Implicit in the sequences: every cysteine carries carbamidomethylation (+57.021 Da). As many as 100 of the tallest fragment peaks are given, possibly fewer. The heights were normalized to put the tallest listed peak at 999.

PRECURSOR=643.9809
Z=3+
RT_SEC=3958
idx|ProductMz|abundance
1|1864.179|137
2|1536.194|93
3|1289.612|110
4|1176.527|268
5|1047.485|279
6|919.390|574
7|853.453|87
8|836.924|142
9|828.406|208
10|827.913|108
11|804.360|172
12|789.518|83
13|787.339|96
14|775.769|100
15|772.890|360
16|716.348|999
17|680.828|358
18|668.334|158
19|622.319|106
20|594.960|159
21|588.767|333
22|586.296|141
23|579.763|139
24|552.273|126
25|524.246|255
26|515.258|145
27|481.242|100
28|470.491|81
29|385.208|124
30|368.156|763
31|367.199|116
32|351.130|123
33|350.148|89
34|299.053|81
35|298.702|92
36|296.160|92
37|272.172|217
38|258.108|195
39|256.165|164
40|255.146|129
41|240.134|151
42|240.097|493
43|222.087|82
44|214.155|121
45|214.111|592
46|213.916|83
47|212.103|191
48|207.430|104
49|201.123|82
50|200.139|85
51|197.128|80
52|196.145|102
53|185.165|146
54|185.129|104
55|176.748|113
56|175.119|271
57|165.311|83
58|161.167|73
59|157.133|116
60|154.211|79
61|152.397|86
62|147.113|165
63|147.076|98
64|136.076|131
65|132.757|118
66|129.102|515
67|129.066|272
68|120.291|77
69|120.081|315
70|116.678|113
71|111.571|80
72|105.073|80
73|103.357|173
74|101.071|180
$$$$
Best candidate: EQQIAALEKDW(+31.99)AENPR [90%]
Matched intensity: 58%
Bonds covered: 13 of 15
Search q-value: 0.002
Precursor neutral mass: 1928.921 Da
Order not fixed by the main ion series: E1-Q2, E13-N14
Fragment annotation: 101.071 = imm Q, 157.133 = internal IA-CO, 175.119 = y(1), 185.129 = internal IA, 212.103 = internal NP, 240.097 = b(2)-H2O, 255.146 = y(2)-NH3, 256.165 = internal IAA, 258.108 = b(2), 272.172 = y(2), 368.156 = b(3)-H2O, 385.208 = internal AALE, 481.242 = b(4)-H2O, 515.258 = y(4), 524.246 = y(8)²⁺, 552.273 = b(5)-H2O, 579.763 = y(9)-H2O²⁺, 586.296 = y(5), 588.767 = y(9)²⁺, 680.828 = y(11)²⁺, 716.348 = y(12)²⁺, 772.890 = y(13)²⁺, 787.339 = y(6)-NH3, 804.360 = y(6), 827.913 = y(14)-H2O²⁺, 828.406 = y(14)-NH3²⁺, 836.924 = y(14)²⁺, 919.390 = y(7), 1047.485 = y(8), 1176.527 = y(9), 1289.612 = y(10)

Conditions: Cleaved with trypsin. Acquisition instrument: Q Exactive HF.